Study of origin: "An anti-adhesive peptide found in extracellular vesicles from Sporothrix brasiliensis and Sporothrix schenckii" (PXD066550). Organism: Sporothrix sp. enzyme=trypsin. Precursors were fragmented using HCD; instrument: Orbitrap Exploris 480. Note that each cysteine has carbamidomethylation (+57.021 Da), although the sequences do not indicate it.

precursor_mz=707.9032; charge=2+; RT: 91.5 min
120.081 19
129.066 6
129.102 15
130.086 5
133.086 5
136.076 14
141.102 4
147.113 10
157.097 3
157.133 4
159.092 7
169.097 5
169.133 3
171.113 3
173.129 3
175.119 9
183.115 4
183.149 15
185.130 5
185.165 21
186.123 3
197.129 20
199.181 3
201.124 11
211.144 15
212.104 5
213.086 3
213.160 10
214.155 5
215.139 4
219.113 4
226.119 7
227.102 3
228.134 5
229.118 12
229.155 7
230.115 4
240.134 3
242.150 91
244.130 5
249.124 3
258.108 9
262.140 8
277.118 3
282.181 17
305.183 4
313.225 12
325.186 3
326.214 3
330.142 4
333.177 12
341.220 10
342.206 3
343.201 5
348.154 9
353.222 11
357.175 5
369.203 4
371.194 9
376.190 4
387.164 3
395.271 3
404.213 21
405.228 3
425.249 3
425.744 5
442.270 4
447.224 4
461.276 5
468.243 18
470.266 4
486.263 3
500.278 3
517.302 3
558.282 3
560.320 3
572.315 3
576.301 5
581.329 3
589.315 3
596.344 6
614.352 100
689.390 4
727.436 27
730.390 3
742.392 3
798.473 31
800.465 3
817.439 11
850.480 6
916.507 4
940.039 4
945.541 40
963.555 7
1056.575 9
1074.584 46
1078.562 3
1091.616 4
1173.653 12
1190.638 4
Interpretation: GALVEFALPLAADK
Chance of being right: 0.99
Modifications: none
Calculated monoisotopic mass: 1413.7868 Da
Error: +3.6 ppm
Bond coverage: 12 of 13
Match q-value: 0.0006
From protein: SnoRNA-binding protein (NHP2, A0ABP0AQ28)
Location: 116-129
Observed mass: 1413.792 Da
Peak annotations: y6 = 614.35 | b3 = 242.15 | y10 = 1074.58 | y9 = 945.54 | y8 = 798.47 | y7 = 727.44 | internal LV-CO = 185.17 | y4 = 404.21 | immonium F = 120.08 | internal PLAAD = 468.24 | internal ALP = 282.18 | internal LP = 211.14 | y1-H2O = 129.10 | internal LP-CO = 183.15 | a4 = 313.23 | y11 = 1173.65 | internal VE = 229.12 | y3 = 333.18 | internal VE-CO = 201.12 | internal PLAA = 353.22 | y1 = 147.11 | b4 = 341.22 | internal LV = 213.16 | internal AAD = 258.11 | internal LAAD = 371.19 | internal EFA = 348.15 | y10-H2O = 1056.58 | y2 = 262.14 | y6-H2O = 596.34 | b2 = 129.07 | internal AL = 185.13 | y2-H2O = 244.13 | y1-NH3 = 130.09 | a3 = 214.16 | b5 = 470.27 | internal FA = 219.11 | internal AL-CO = 157.13 | internal VEFA = 447.22 | internal VEF = 376.19 | internal EF = 277.12 | y5 = 517.30 | internal EF-CO = 249.12 | internal LVE = 342.21